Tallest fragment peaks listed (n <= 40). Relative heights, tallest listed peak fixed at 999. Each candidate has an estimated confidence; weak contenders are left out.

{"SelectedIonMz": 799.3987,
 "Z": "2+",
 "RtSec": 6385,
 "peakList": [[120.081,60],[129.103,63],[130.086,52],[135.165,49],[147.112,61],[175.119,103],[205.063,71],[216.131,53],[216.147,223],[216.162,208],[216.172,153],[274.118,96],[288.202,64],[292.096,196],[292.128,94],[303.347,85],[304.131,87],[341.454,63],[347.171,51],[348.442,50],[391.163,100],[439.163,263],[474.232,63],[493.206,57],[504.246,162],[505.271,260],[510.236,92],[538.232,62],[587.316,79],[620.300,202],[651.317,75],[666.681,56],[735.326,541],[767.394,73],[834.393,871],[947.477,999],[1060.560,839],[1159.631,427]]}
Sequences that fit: {"FSGM[Oxidation]VLLVDDSATAR": "near certain, 99%"}
Elemental formula: C68H112N18O24S
Mass error: +0.7 ppm
Backbone bonds with an ion: 9 of 14
Protein match: Chemotaxis protein ec 2.7.3 (NAMH_0361, B9L826)
Peak labels: 175.119 y1, 505.271 y5, 620.300 y6, 735.326 y7, 834.393 y8, 947.477 y9, 1060.560 y10, 1159.631 y11, 292.128 b3, 439.163 b4, 538.232 b5, 651.317 b6, 274.118 b3-H2O, 474.232 b5-CH4SO, 587.316 b6-CH4SO, 510.236 a5, 767.394 parent-CH4SO²⁺, 205.063 int(GM[Oxidation]), 292.096 int(SGM[Oxidation]), 304.131 int(GM[Oxidation]V), 391.163 int(SGM[Oxidation]V), 120.081 imm. F

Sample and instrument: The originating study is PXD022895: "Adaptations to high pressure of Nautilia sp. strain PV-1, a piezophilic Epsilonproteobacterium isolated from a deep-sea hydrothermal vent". Material from Nautilia sp. PV-1 was analysed. Conditions of this sample: strain: PV-1; material: cells; genome: NZ_CP026530. Peptides were generated by digestion with trypsin. MS used: Q Exactive HF.